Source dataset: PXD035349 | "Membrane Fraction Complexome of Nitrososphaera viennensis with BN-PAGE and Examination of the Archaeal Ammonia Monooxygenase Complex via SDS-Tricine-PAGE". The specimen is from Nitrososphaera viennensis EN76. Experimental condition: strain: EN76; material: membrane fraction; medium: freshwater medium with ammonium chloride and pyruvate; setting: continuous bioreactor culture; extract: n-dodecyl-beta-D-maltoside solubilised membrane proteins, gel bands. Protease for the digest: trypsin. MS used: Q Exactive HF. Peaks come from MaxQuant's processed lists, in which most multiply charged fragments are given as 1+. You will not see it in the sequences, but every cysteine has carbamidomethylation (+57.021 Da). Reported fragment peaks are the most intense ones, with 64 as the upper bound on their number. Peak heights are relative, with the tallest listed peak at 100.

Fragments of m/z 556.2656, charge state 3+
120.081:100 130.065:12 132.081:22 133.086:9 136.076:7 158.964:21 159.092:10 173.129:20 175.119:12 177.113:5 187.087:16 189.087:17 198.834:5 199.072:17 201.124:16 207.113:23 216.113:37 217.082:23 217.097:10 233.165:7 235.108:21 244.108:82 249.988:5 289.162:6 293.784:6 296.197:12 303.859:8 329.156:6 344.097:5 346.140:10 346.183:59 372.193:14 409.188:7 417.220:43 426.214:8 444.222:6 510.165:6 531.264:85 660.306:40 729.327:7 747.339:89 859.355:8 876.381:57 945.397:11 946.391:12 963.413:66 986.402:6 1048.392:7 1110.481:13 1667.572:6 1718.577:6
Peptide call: GWLSLFSESENAGNR
Estimated confidence: confident, 99%
Modifications: none
Formula: C72H107N21O25
Theoretical neutral mass: 1665.7747 Da
Precursor error: +0.2 ppm
Bond coverage: 12 of 14
Protein's organism: Nitrososphaera viennensis
Order taken from the database: G1-W2, L3-S4
Ions assigned:
ion	m/z
y1+	175.12
y2+	289.16
y3+	346.18
y4+	417.22
y5+	531.26
y6+	660.31
y7+	747.34
y8+	876.38
y9+	963.41
y10+	1110.48
b2+	244.11
b4+	444.22
y3-NH3+	329.16
y7-H2O+	729.33
y8-NH3+	859.36
y9-H2O+	945.40
y9-NH3+	946.39
b4-H2O+	426.21
a2+	216.11
int(LS-CO)	173.13
int(SE-CO)	189.09
int(SE-H2O)	199.07
int(LS)	201.12
int(FS-CO)	207.11
int(SE)	217.08
int(FS-H2O)	217.10
int(FS)	235.11
immonium F	120.08
immonium W	159.09